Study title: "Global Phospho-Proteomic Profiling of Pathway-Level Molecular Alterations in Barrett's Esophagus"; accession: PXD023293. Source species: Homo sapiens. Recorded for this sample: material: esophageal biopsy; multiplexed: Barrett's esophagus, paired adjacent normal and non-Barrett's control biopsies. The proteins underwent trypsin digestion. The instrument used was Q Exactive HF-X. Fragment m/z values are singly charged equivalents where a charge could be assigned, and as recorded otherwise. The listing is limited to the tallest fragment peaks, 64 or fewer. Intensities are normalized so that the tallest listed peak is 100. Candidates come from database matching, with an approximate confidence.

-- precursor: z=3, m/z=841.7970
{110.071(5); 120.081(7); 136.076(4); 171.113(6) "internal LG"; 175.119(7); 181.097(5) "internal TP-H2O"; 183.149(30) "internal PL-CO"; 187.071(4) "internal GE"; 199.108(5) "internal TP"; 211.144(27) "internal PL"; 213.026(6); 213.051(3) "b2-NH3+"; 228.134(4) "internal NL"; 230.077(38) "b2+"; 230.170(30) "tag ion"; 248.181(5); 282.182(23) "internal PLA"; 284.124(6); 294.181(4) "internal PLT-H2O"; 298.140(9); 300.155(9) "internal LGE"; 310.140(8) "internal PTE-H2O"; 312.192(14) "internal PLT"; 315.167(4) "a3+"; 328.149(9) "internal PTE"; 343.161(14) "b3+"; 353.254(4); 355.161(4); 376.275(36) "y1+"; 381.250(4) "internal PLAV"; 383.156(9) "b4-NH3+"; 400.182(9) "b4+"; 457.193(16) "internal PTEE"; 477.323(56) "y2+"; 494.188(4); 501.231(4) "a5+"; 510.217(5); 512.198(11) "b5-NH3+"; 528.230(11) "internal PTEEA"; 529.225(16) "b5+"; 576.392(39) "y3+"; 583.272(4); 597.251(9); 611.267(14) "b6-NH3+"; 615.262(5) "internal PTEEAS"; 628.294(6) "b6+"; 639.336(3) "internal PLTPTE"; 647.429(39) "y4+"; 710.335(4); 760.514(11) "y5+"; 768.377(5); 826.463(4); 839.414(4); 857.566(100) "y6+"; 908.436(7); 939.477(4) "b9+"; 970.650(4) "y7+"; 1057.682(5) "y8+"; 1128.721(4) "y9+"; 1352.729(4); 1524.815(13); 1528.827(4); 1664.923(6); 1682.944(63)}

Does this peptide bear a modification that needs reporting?
Modified: yes (a TMT 6/10/11-plex tag on K22).

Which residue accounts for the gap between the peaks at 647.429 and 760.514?
Here the gap is 113.085, a match for leucine or isoleucine (L/I) with its residue mass of 113.084.

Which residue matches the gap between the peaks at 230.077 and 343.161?
The residue mass of leucine or isoleucine (L/I) is 113.084, which matches the gap of 113.084.

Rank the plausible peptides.
DNLGEVPLTPTEEASLPLAVTK[+229.1629]
Assignment confidence: confident
Could also be: none

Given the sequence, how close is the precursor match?
The theoretical m/z is 841.7967, which gives an error of +0.4 ppm.

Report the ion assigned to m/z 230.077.
m/z 230.077 is b2+: the first 2 residues (DN), charge 1+.

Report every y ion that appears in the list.
y1, y2, y3, y4, y5, y6, y7, y8 and y9.